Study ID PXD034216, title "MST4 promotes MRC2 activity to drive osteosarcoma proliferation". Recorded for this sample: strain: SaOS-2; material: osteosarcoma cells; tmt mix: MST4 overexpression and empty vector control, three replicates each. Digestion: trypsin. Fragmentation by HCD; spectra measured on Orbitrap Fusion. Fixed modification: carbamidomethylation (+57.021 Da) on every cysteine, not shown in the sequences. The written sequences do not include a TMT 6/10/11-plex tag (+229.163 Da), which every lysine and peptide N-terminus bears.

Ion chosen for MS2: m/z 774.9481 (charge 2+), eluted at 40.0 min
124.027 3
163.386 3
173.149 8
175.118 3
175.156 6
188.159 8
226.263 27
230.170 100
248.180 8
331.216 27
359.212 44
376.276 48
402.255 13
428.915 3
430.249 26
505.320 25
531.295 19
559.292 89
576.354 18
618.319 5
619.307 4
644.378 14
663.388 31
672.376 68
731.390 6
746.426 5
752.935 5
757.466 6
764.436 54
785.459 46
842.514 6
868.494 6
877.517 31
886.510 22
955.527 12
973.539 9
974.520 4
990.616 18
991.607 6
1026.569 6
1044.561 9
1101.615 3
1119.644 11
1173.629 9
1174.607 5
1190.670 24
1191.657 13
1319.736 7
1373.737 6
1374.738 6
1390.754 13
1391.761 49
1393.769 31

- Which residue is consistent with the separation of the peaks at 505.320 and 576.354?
  Observed 71.034, residue mass 71.037, matched to alanine (A).

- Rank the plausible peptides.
    EAELLTSAEK (99%)

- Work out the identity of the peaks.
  {"230.170": "intact tag", "331.216": "a1", "359.212": "b1", "376.276": "y1", "402.255": "a2", "430.249": "b2", "505.320": "y2", "531.295": "a3", "559.292": "b3", "576.354": "y3", "644.378": "a4", "663.388": "y4", "672.376": "b4", "746.426": "y5-H2O", "757.466": "a5", "764.436": "y5", "785.459": "b5", "868.494": "b6-H2O", "877.517": "y6", "886.510": "b6", "955.527": "b7-H2O", "973.539": "b7", "1026.569": "b8-H2O", "1119.644": "y8", "1173.629": "b9", "1190.670": "y9"}

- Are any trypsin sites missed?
  Zero missed sites.

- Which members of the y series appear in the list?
  y1, y2, y3, y4, y5, y6, y8 and y9.

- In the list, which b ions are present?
  b1, b2, b3, b4, b5, b6, b7 and b9.

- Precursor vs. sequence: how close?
  Error +0.3 ppm vs. calculated m/z 774.9479.